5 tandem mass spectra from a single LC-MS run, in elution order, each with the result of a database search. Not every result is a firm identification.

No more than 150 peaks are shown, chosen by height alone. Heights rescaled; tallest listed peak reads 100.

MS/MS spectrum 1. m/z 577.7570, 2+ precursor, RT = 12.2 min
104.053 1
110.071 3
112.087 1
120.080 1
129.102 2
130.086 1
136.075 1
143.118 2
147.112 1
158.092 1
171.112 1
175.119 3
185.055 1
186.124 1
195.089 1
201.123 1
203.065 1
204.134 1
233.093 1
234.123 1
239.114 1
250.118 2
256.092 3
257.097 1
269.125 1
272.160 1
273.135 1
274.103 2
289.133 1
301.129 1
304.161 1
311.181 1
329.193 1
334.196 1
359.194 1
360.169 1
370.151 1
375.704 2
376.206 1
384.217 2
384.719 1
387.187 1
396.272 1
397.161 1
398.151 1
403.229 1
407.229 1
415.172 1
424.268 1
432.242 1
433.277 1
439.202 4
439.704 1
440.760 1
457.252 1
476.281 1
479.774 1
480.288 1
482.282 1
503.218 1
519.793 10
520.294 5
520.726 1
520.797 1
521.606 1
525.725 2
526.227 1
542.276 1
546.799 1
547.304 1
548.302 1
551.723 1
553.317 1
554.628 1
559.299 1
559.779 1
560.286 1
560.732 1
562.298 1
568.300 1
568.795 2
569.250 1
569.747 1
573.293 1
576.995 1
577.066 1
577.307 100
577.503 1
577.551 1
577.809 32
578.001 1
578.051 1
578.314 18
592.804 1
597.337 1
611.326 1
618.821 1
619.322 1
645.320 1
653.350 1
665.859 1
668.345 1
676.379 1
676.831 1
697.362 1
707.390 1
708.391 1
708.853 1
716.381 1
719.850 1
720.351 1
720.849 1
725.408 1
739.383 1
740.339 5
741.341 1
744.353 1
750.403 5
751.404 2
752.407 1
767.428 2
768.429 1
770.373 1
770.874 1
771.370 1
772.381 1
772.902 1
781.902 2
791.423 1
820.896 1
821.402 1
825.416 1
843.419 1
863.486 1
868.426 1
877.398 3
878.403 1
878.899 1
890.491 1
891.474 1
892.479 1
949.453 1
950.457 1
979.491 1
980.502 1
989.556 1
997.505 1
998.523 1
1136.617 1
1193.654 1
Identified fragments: 175.119 [y1 +R], 304.161 [y2 +E], 403.229 [y3 +V], 740.339 [y5 +YC[+71.0371]], 877.398 [y6 +H], 439.202 [y6^2], 415.172 [b3 +NYH], 158.092 [y1-NH3], 397.161 [b3-H2O], 250.118 [a2], 110.071 [H immonium], 112.087 [R-NH3 immonium], 136.075 [Y immonium], 439.704 [y6^2 isotope], 741.341 [y5 isotope], 878.403 [y6 isotope]
Leading candidate: NYHYC[+71.0371]VER
P(correct): 75%

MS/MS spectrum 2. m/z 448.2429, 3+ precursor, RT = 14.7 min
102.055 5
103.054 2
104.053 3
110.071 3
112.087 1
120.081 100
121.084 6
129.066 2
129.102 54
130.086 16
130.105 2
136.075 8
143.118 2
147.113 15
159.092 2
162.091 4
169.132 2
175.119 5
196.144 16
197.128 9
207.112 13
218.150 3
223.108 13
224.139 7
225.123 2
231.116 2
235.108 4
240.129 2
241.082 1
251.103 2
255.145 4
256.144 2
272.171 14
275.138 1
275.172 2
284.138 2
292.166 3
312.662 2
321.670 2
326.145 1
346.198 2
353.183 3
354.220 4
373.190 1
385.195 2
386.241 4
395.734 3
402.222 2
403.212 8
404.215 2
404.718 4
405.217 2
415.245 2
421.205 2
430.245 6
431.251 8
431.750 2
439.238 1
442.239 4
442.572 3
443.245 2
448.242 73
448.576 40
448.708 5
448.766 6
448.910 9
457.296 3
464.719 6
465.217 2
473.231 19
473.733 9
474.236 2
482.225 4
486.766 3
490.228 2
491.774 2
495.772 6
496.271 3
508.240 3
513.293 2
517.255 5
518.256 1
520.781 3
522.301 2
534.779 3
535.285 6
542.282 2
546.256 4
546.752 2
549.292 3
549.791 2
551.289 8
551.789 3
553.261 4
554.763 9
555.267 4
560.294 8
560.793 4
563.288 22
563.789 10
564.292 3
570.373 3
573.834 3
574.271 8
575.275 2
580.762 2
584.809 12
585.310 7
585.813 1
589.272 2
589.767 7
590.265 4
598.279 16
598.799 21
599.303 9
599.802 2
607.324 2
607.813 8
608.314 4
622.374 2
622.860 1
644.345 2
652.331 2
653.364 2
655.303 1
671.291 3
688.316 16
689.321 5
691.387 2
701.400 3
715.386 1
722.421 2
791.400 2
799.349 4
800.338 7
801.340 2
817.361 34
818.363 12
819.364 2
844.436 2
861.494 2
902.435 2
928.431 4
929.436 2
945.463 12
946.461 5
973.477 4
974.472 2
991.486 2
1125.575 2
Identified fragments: 147.113 [y1 +K], 218.150 [y2 +A], 275.172 [y3 +G], 535.285 [y5 +PY], 691.387 [y6 +R], 346.198 [y6^2], 395.734 [y7^2 +V], 861.494 [y8 +A], 431.251 [y8^2], 495.772 [y9^2 +E], 551.289 [y10^2 +E[-18.0106]], 353.183 [b3 +QLE[-18.0106]], 482.225 [b4 +E], 553.261 [b5 +A], 652.331 [b6 +V], 404.718 [b7^2 +R], 534.779 [b9^2 +PY], 1125.575 [b10 +G], 563.288 [b10^2], 129.102 [y1-H2O], 130.086 [y1-NH3], 421.205 [y4-NH3], 486.766 [y9-H2O^2], 542.282 [y10-H2O^2], 224.139 [b2-H2O], 225.123 [b2-NH3], 791.400 [b7-NH3], 442.239 [prec-H2O^3], 448.242 [prec^3], 102.055 [E immonium], 112.087 [R-NH3 immonium], 136.075 [Y immonium], 130.105 [y1-H2O isotope], 405.217 [b7^2 isotope], 431.750 [y8^2 isotope], 442.572 [prec-H2O^3 isotope], 448.576 [prec^3 isotope], 448.910 [prec^3 2nd isotope], 496.271 [y9^2 isotope], 551.789 [y10^2 isotope], 563.789 [b10^2 isotope], 564.292 [b10^2 2nd isotope]
Leading candidate: QLE[-18.0106]EAVRPYGAK
P(correct): 60%
Alternative assignments: QLEE[-18.0106]AVRPYGAK 30%

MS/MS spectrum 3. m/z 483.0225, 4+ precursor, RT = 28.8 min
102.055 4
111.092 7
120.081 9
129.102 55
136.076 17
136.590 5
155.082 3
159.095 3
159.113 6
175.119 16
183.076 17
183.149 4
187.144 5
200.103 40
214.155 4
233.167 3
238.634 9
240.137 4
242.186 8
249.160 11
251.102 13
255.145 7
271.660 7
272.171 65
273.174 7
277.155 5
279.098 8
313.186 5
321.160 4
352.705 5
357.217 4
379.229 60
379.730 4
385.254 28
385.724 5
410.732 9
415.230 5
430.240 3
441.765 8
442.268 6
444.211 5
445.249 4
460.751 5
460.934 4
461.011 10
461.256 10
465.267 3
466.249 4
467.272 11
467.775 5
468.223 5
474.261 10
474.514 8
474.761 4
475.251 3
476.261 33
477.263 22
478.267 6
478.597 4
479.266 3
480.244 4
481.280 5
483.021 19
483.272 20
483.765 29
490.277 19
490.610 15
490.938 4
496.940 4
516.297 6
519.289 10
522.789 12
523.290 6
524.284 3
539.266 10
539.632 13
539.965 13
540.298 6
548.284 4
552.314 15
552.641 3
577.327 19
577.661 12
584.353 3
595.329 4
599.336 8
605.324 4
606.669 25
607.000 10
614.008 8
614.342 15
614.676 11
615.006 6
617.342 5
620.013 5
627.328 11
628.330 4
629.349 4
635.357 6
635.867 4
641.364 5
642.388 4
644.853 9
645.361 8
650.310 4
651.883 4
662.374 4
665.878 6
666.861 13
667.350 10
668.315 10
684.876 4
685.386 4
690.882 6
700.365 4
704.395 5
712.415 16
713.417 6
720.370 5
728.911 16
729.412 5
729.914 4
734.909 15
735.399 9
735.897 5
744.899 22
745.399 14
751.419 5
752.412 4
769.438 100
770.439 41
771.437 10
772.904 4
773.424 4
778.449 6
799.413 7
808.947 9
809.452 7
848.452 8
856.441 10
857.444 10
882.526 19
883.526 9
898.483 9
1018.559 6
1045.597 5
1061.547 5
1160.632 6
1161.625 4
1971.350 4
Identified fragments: 175.119 [y1 +R], 272.171 [y2 +P], 136.590 [y2^2], 385.254 [y3 +L], 516.297 [y4 +M], 599.336 [y5 +T[-18.0106]], 712.415 [y6 +L], 769.438 [y7 +G], 882.526 [y8 +I], 441.765 [y8^2], 1045.597 [y9 +Y], 644.853 [y11^2 +KD], 430.240 [y11^3], 744.899 [y13^2 +AE], 496.940 [y13^3], 808.947 [y14^2 +K], 539.632 [y14^3], 577.327 [y15^3 +L], 620.013 [y16^3 +Q], 200.103 [b2 +AQ], 313.186 [b3 +L], 641.364 [b6 +KAE], 524.284 [b9^2 +KDY], 1160.632 [b10 +I], 665.878 [b12^2 +GL], 772.904 [b14^2 +T[-18.0106]M], 255.145 [y2-NH3], 751.419 [y7-H2O], 752.412 [y7-NH3], 700.365 [y12-H2O^2], 183.076 [b2-NH3], 483.021 [prec^4], 242.186 [int LK], 249.160 [int YI-CO], 251.102 [int DY-CO], 277.155 [int YI], 279.098 [int DY], 442.268 [int LKAE], 444.211 [int AEKD], 102.055 [E immonium], 136.076 [Y immonium], 273.174 [y2 isotope], 483.272 [prec^4 isotope], 539.965 [y14^3 isotope], 540.298 [y14^3 2nd isotope], 577.661 [y15^3 isotope], 645.361 [y11^2 isotope], 713.417 [y6 isotope], 745.399 [y13^2 isotope], 770.439 [y7 isotope], 771.437 [y7 2nd isotope], 809.452 [y14^2 isotope], 883.526 [y8 isotope], 1161.625 [b10 isotope]
Leading candidate: AQLKAEKDYIGLT[-18.0106]MLPR
P(correct): 85%
Cleavages seen: 14 of 16
Residues whose order the peaks leave open: A5-E6, K7-D8

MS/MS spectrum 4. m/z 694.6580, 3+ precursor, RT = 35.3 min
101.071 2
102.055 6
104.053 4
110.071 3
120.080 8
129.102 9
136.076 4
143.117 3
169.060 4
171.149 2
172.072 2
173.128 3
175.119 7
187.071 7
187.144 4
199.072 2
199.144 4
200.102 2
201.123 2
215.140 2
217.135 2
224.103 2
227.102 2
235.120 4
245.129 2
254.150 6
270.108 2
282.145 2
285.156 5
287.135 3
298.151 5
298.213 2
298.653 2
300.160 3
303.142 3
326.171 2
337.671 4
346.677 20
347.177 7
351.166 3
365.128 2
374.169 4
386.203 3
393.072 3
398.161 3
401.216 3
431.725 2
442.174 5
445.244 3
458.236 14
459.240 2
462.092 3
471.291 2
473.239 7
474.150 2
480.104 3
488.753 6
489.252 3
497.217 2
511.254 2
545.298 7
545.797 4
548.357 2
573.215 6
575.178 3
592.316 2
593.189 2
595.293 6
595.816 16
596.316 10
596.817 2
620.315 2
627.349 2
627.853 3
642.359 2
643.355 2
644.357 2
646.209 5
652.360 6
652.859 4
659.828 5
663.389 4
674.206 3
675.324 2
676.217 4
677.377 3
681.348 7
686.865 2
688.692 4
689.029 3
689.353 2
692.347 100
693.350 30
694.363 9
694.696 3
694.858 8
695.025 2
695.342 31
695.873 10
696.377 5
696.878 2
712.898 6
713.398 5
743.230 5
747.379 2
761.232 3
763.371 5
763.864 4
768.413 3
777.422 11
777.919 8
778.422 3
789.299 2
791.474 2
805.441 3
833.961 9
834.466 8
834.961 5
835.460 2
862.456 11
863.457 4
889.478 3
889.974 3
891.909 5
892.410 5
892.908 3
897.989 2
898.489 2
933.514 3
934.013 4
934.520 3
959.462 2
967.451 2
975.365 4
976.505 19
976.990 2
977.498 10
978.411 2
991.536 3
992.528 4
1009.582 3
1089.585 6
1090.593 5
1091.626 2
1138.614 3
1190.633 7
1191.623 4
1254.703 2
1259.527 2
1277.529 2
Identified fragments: 175.119 [y1 +R], 401.216 [y3 +PE], 458.236 [y4 +G], 595.293 [y5 +H], 298.151 [y5^2], 692.347 [y6 +P], 346.677 [y6^2], 805.441 [y7 +I], 862.456 [y8 +G], 431.725 [y8^2], 976.505 [y9 +N], 488.753 [y9^2], 1089.585 [y10 +I], 545.298 [y10^2], 1190.633 [y11 +T], 595.816 [y11^2], 652.360 [y12^2 +L], 686.865 [y13^2 +S[-18.0106]], 891.909 [y17^2], 187.071 [b2 +EG], 300.160 [b3 +I], 1277.529 [b13], 287.135 [y2-NH3], 675.324 [y6-NH3], 337.671 [y6-H2O^2], 959.462 [y9-NH3], 643.355 [y12-H2O^2], 169.060 [b2-H2O], 282.145 [b3-H2O], 442.174 [b5-H2O], 761.232 [b8-H2O], 975.365 [b10-H2O], 1259.527 [b13-H2O], 102.055 [a1], 172.072 [int NG], 187.144 [int LT-CO], 215.140 [int LT], 227.102 [int PE], 235.120 [int PH], 285.156 [int ING], 386.203 [int TING], 104.053 [M immonium], 110.071 [H immonium], 298.653 [y5^2 isotope], 347.177 [y6^2 isotope], 459.240 [y4 isotope], 489.252 [y9^2 isotope], 545.797 [y10^2 isotope], 596.316 [y11^2 isotope], 596.817 [y11^2 2nd isotope], 652.859 [y12^2 isotope], 693.350 [y6 isotope], 863.457 [y8 isotope], 892.410 [y17^2 isotope], 892.908 [y17^2 2nd isotope], 1090.593 [y10 isotope]
Leading candidate: EGICGM[+15.9949]CS[-18.0106]LTINGIPHGPER
P(correct): 65%

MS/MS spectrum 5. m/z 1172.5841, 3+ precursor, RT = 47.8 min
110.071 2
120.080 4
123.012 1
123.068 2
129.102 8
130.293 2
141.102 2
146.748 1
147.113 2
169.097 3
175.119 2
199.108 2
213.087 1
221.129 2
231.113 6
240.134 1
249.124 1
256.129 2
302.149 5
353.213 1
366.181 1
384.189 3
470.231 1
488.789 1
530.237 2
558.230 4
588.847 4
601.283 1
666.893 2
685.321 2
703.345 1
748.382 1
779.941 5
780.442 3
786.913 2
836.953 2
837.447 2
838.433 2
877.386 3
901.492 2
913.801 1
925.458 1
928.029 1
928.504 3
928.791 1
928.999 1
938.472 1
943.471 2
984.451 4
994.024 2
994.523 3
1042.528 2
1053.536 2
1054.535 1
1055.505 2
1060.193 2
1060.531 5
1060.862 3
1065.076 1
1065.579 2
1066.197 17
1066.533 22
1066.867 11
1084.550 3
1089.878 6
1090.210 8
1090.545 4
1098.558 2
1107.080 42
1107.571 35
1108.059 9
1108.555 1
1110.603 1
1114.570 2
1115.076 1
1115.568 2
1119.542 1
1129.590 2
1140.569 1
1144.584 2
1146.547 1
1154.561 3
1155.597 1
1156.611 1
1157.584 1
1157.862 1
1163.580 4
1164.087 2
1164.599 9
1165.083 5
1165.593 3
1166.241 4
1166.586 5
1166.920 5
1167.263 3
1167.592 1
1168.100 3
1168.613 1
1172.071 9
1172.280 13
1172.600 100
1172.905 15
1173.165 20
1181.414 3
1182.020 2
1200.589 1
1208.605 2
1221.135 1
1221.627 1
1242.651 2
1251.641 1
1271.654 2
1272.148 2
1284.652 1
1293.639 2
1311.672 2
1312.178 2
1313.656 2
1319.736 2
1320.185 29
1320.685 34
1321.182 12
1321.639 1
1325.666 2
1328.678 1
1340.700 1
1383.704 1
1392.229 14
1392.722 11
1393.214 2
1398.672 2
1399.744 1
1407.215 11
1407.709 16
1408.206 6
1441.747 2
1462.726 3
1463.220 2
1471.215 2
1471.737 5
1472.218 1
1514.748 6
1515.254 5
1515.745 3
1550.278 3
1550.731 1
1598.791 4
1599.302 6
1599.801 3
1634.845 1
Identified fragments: 175.119 [y1 +R], 353.213 [y6^2], 488.789 [y9^2 +SAI], 588.847 [y11^2 +SL], 666.893 [y13^2 +GV], 779.941 [y15^2 +PE], 836.953 [y16^2 +N], 994.024 [y18^2 +WQ], 1107.080 [y20^2 +PE], 1164.599 [y21^2 +D], 1221.135 [y22^2 +I], 1271.654 [y23^2 +T], 1320.185 [y24^2 +P], 1407.215 [y25^2 +C[+71.0371]], 1471.215 [y26^2 +Q], 1514.748 [y27^2 +S], 1550.278 [y28^2 +A], 1598.791 [y29^2 +P], 1066.197 [y29^3], 1089.878 [y30^3 +A], 249.124 [b2 +FT], 703.345 [b7], 877.386 [b8 +C[+71.0371]], 1098.558 [y20-NH3^2], 1155.597 [y21-H2O^2], 1311.672 [y24-NH3^2], 1398.672 [y25-NH3^2], 1462.726 [y26-NH3^2], 231.113 [b2-H2O], 302.149 [b3-H2O], 685.321 [b7-H2O], 221.129 [a2], 141.102 [int AP-CO], 169.097 [int AP], 199.108 [int PT], 213.087 [int DP], 240.134 [int APA], 256.129 [int PAS], 384.189 [int PASQ], 558.230 [int EWQN], 120.080 [F immonium], 780.442 [y15^2 isotope], 994.523 [y18^2 isotope], 1066.533 [y29^3 isotope], 1066.867 [y29^3 2nd isotope], 1090.210 [y30^3 isotope], 1090.545 [y30^3 2nd isotope], 1221.627 [y22^2 isotope], 1272.148 [y23^2 isotope], 1312.178 [y24-NH3^2 isotope], 1320.685 [y24^2 isotope], 1321.182 [y24^2 2nd isotope], 1407.709 [y25^2 isotope], 1408.206 [y25^2 2nd isotope], 1463.220 [y26-NH3^2 isotope], 1515.254 [y27^2 isotope], 1515.745 [y27^2 2nd isotope], 1599.302 [y29^2 isotope], 1599.801 [y29^2 2nd isotope]
Leading candidate: FTAPASQC[+71.0371]PTIDPEWQNPEGVSLSAILFGGRR
P(correct): 90%
Cleavages seen: 19 of 31
Residues whose order the peaks leave open: F1-T2, P13-E14, W15-Q16, P18-E19, G20-V21, S22-L23, S24-I26, L27-R31

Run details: The sample originates from Akkermansia muciniphila ATCC BAA-835. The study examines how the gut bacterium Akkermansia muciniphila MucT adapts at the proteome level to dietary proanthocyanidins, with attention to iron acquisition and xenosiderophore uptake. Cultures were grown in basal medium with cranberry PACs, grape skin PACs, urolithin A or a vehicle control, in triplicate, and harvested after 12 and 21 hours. Sample conditions: strain: MucT (ATCC BAA-835); material: cells; medium: basal medium; treatment: vehicle control; time: 21 h. Enzyme used for proteolysis: trypsin. Acquired on Orbitrap Exploris 480 with HCD.